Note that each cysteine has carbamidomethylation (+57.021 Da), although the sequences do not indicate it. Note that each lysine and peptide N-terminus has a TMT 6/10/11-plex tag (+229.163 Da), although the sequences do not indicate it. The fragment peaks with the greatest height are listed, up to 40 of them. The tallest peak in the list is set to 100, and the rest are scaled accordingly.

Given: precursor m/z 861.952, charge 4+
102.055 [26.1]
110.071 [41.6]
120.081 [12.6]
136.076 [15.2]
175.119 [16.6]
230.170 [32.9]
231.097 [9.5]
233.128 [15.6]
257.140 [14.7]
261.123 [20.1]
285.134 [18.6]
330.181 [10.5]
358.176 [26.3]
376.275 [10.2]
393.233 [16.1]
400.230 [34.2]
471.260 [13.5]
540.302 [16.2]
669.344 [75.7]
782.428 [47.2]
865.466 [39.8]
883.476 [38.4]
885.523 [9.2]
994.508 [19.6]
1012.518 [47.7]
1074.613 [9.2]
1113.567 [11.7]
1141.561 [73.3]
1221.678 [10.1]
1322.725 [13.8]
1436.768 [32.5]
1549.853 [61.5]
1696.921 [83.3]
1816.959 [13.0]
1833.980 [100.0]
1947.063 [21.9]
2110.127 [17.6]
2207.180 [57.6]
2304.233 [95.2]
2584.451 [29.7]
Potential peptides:
- YFEITEEPPYIHFLNTFTSKEPQR	0.99
Chemical formula: C156[13C]8H240N34[15N]2O45
Theoretical neutral mass: 3443.7807 Da
Explained intensity: 95%
Bonds covered: 19 of 23
Protein match: Coronin-1B (CORO1B, Q9BR76)
Position in protein: 294-317
Neutral mass: 3443.779 Da
Order taken from the database: T18-E21, P22-Q23
Peaks accounted for:
ion	m/z
imm(E)	102.055
imm(H)	110.071
imm(F)	120.081
imm(Y)	136.076
y1	175.119
cleaved tag	230.170
int(TE)	231.097
int(PY-CO)	233.128
int(HF-CO)	257.140
int(PY)	261.123
int(HF)	285.134
int(PPY)	358.176
b1	393.233
y3	400.230
int(PPYI)	471.260
b2	540.302
b3	669.344
b4	782.428
b5-H2O	865.466
b5	883.476
b6-H2O	994.508
b6	1012.518
y7	1074.613
a7	1113.567
b7	1141.561
y8	1221.678
y9	1322.725
y10	1436.768
y11	1549.853
y12	1696.921
y13-NH3	1816.959
y13	1833.980
y14	1947.063
y15	2110.127
y16	2207.180
y17	2304.233

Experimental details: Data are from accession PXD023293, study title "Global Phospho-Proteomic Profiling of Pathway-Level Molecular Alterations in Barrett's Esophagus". The sample is from Homo sapiens. For digestion, trypsin was used. Note that the instrument was Q Exactive HF-X. The software merged each recognised isotope cluster into one peak at charge 1.